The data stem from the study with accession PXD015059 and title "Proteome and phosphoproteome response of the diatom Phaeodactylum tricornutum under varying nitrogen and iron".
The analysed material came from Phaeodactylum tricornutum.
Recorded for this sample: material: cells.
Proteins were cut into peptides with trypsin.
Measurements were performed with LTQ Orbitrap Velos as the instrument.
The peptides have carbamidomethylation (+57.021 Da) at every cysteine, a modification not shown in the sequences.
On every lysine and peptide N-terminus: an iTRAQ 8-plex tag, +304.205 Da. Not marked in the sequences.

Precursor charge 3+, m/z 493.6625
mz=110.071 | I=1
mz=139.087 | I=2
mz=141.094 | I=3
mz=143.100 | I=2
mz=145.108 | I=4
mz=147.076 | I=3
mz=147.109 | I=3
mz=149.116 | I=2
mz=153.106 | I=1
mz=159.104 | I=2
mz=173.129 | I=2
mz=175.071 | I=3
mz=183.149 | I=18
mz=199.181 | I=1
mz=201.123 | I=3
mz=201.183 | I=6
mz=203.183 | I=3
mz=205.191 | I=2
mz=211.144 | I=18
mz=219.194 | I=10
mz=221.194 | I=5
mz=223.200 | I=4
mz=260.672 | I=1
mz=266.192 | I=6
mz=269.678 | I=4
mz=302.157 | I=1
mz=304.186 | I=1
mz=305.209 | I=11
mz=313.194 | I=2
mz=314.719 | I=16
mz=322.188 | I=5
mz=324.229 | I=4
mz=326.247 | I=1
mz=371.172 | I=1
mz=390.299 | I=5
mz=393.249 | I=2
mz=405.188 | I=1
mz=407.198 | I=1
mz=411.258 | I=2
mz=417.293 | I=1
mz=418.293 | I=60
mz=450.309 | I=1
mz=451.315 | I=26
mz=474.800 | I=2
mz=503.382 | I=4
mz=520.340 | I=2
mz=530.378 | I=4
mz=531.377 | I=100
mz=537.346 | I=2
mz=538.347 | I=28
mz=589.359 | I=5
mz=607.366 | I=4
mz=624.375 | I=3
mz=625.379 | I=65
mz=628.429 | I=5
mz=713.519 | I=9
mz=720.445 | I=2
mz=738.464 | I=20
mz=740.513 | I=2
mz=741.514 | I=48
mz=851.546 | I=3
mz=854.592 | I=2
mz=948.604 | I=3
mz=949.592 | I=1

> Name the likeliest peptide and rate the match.
IIPLISSK - secure

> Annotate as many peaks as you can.
531.38 (b2), 625.38 (y3), 418.29 (b1), 741.51 (b4), 538.35 (y2), 451.32 (y1), 738.46 (y4), 211.14 (internal-IP), 183.15 (internal-IP-CO), 305.21 (intact tag), 713.52 (a4), 390.30 (a1), 628.43 (b3), 503.38 (a2), 607.37 (y3-H2O), 324.23 (internal-IPL), 269.68 (y2²⁺), 948.60 (y6), 851.55 (y5), 175.07 (internal-SS), 201.12 (internal-IS), 147.08 (internal-SS-CO), 474.80 (y6²⁺), 173.13 (internal-IS-CO), 520.34 (y2-H2O), 313.19 (y3²⁺), 411.26 (internal-PLIS), 720.45 (y4-H2O), 854.59 (b5), 304.19 (y3-H2O²⁺), 260.67 (y2-H2O²⁺)

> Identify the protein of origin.
Protein translocase subunit SecY (secY, A0A6B9XR08), residues 233 to 240.

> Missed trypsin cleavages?
It has none.

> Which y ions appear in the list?
y1, y2, y3, y4, y5 and y6.

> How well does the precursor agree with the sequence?
Theoretical m/z = 493.6637, thus error = -2.5 ppm.